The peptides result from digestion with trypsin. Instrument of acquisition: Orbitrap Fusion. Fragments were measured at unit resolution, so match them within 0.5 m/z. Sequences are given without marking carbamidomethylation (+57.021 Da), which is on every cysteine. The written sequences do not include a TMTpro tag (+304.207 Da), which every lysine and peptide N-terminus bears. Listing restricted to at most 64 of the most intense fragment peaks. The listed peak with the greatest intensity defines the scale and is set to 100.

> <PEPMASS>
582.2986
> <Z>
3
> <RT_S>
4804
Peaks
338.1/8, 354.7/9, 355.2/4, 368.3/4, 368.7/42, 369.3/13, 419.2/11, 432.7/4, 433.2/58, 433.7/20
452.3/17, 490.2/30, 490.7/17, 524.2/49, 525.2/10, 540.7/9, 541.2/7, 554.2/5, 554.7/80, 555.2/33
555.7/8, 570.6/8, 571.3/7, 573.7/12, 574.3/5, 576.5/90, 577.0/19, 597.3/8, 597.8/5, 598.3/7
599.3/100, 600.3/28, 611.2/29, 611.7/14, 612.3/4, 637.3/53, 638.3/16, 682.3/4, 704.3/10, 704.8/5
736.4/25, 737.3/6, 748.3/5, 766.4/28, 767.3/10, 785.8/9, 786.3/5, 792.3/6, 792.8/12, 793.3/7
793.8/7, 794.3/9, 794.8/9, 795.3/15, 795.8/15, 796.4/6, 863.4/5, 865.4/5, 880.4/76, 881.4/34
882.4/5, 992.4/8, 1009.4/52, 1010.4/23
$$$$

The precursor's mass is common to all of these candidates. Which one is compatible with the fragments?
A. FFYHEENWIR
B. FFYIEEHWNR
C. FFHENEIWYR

C
The matched b and y ions number 4 for A, 5 for B and 18 for C.

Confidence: 0.99
Marked peaks: y2+ at 338.1; y3+ at 524.2; y4+ at 637.3; y5+ at 766.4; y6+ at 880.4; y7+ at 1009.4; y8++ at 573.7; b1+ at 452.3; b2+ at 599.3; b3+ at 736.4; b3++ at 368.7; b4+ at 865.4; b4++ at 433.2; b5++ at 490.2; b6++ at 554.7; b7++ at 611.2; b8++ at 704.3; b9++ at 785.8; y5-H2O+ at 748.3; y6-NH3+ at 863.4; y7-NH3+ at 992.4; a2+ at 571.3; prec-H2O+++ at 576.5; y3+ M+1 at 525.2; b2+ M+1 at 600.3; y4+ M+1 at 638.3; b3+ M+1 at 737.3; y5+ M+1 at 767.3; y6+ M+1 at 881.4; y7+ M+1 at 1010.4